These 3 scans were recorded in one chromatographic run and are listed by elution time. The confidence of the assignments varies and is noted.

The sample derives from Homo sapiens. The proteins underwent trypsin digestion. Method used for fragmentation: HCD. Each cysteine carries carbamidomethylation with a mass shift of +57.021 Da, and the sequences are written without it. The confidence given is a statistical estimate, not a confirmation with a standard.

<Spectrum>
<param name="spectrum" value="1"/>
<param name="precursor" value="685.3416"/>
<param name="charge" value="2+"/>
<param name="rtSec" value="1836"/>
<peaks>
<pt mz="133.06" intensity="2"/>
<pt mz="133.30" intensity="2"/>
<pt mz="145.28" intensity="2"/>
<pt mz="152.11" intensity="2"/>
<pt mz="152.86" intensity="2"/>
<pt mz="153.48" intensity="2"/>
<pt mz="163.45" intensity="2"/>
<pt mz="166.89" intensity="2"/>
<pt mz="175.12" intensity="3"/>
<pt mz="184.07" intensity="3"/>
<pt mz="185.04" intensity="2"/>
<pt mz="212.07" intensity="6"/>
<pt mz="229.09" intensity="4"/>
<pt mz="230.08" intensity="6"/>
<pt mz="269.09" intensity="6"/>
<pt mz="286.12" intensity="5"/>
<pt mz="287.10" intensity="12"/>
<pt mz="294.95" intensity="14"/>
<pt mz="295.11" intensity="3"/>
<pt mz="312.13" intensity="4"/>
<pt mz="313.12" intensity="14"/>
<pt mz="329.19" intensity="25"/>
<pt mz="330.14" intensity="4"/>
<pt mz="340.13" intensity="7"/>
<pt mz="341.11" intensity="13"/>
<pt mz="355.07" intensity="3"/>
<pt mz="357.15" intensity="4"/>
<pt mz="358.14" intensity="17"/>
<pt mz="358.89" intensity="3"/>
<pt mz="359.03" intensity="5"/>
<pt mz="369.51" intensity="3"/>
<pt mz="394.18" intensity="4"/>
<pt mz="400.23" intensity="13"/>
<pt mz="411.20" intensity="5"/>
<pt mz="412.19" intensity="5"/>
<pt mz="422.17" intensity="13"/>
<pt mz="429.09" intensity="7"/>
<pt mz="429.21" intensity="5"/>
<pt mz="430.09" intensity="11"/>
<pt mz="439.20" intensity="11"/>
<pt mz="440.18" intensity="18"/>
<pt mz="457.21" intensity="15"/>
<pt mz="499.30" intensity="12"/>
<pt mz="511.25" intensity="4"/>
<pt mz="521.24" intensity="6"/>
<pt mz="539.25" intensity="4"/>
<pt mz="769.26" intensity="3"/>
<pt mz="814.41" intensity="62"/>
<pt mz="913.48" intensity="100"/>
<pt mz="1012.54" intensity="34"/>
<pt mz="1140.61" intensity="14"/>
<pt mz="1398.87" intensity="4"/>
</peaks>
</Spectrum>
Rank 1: NN[Deamidated]GAVVEGEVAGPR
Probability: 98%
Ion assignments:
y9	913.48
y8	814.41
y10	1012.54
y3	329.19
b5-NH3	440.18
b4	358.14
b5	457.21
y12	1140.61
b4-NH3	341.11
y4	400.23
y5	499.30
b3	287.10
b5-H2O	439.20
b4-H2O	340.13
b2-H2O	212.07
b2	230.08
b3-H2O	269.09
a5	429.21
b6-NH3	539.25
a4	330.14
y1	175.12

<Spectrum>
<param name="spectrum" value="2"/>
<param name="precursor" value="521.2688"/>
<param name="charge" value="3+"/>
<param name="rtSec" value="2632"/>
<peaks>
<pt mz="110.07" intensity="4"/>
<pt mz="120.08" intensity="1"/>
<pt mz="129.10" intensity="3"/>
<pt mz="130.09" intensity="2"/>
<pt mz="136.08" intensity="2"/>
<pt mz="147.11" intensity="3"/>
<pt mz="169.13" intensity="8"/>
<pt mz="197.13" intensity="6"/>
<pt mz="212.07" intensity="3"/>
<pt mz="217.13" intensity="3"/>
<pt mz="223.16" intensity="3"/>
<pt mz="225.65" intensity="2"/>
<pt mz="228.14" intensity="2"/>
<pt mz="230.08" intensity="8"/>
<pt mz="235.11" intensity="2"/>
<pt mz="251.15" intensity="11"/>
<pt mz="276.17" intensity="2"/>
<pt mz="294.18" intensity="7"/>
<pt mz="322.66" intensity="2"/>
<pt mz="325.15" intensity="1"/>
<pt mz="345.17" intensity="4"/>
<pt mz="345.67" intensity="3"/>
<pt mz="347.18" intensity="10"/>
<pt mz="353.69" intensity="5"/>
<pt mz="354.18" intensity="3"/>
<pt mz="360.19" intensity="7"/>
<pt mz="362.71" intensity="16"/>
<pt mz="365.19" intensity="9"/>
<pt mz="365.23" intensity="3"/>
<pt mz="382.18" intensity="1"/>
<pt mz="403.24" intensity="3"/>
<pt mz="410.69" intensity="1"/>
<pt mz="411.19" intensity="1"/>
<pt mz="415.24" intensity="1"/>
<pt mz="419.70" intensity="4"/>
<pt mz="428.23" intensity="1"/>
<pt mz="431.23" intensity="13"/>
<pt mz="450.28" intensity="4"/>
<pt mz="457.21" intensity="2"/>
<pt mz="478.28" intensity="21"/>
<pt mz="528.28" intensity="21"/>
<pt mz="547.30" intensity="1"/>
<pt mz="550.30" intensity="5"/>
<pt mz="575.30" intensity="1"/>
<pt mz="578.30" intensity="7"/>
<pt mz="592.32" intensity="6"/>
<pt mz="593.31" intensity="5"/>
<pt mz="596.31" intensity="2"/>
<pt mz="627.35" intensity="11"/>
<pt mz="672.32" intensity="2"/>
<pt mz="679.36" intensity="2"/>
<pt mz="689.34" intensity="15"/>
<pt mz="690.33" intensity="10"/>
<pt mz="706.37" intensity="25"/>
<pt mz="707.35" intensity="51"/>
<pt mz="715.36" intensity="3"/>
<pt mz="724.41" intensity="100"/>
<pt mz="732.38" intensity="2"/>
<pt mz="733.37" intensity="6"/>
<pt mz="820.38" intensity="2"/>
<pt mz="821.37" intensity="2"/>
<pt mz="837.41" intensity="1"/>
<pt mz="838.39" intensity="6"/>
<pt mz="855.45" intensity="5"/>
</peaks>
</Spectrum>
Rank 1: HLNINN[Deamidated]MPVYAFK
Probability: 70%
Could also be: HLNIN[Deamidated]NMPVYAFK (prob. 30%)
Same sequence; the site is what is uncertain.
Ion assignments (first sequence):
y6	724.41
b6	707.35
y4	528.28
b4	478.28
y6++	362.71
b6-H2O	689.34
int. PVYA	431.23
b2	251.15
y5	627.35
b3-H2O	347.18
b3	365.19
int. PV-CO	169.13
int. NN[Deamidated]	230.08
int. PVYAF	578.30
int. PVY	360.19
y2	294.18
b5	592.32
int. PV	197.13
b7	838.39
y7	855.45
b6-H2O++	345.17
H immonium	110.07
b7++	419.70
a4	450.28
b6-NH3++	345.67
y1	147.11
a2	223.16
y1-H2O	129.10
a6	679.36
b7-H2O	820.38
b7-NH3	821.37
int. LN	228.14
y1-NH3	130.09
int. YA	235.11
Y immonium	136.08
y2-H2O	276.17
int. NINN[Deamidated]	457.21
b5-NH3	575.30
int. YAF	382.18
b7-NH3++	411.19
F immonium	120.08
b7-H2O++	410.69
y7++	428.23

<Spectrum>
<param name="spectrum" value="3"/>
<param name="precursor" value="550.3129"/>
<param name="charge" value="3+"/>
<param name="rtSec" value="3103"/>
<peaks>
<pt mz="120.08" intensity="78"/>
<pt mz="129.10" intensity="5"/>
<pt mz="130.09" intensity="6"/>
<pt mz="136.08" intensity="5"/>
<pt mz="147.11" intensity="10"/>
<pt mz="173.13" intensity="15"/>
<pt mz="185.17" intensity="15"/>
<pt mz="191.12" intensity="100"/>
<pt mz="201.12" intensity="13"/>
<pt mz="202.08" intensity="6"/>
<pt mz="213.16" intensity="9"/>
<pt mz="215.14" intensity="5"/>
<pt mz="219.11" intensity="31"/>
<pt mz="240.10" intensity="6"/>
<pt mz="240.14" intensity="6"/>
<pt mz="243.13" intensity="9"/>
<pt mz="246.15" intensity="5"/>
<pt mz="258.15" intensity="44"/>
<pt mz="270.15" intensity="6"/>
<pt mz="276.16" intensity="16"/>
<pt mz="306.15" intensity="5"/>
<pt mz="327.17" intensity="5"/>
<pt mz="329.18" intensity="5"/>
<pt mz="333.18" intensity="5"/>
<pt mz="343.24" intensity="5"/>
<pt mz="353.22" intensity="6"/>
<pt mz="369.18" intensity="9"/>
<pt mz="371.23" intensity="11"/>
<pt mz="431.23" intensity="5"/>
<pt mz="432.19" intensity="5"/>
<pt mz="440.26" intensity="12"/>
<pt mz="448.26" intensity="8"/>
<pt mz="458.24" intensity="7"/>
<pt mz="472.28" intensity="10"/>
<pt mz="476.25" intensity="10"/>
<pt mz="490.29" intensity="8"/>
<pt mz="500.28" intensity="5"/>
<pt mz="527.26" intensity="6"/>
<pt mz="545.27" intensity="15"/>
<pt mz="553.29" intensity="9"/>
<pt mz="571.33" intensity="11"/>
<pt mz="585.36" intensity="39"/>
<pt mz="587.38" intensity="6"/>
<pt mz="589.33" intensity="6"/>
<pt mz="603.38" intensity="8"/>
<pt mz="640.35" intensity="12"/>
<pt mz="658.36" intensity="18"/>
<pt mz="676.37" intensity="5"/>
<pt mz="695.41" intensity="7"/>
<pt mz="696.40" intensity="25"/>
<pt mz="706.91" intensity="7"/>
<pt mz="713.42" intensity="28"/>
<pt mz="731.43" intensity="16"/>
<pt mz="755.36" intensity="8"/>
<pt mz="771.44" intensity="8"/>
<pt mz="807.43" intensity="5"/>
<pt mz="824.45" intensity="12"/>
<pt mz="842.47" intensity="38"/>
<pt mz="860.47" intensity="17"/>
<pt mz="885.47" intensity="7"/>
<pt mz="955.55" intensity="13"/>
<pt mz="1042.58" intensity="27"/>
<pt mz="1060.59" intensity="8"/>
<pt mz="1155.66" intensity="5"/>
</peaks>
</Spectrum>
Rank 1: AFSGLLSLEQLTLEK
Probability: 99%
Ion assignments:
a2	191.12
F immonium	120.08
y2-H2O	258.15
y5-H2O	585.36
y7-H2O	842.47
b2	219.11
y6-H2O	713.42
y9-H2O	1042.58
b7-H2O	658.36
y7	860.47
y2	276.16
y6	731.43
int. LS-CO	173.13
y8-H2O	955.55
int. LS	201.12
b6-H2O	571.33
y3-H2O	371.23
y4-H2O	472.28
b5	476.25
y1	147.11
int. LE	243.13
y5	603.38
b8-H2O	771.44
y4	490.29
y9	1060.59
a5	448.26
b5-H2O	458.24
y13-H2O++	706.91
y1-NH3	130.09
b6	589.33
y10-H2O	1155.66
y1-H2O	129.10
b3	306.15
int. LT	215.14
b7	676.37